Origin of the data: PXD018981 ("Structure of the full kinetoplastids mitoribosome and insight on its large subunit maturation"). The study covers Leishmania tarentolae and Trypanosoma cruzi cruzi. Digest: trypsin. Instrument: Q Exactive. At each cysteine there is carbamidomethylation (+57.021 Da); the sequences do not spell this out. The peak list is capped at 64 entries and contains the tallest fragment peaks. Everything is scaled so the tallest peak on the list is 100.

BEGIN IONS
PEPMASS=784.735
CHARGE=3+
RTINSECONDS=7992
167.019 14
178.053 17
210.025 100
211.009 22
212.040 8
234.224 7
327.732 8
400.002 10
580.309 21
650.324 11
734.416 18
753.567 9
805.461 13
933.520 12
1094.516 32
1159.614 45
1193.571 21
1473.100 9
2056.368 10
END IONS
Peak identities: y6+ 734.416; y7+ 805.461; y8+ 933.520; y10+ 1159.614; y10++ 580.309; b7+ 650.324; b11+ 1094.516; b12+ 1193.571
Proposed peptide: SPSHGALTLDDVPEQAAVELFR (confidence 90%)
Mods: none | Elemental formula: C103H162N28O35 | Calculated monoisotopic mass: 2351.1757 Da | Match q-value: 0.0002 | Precursor neutral mass: 2351.183 Da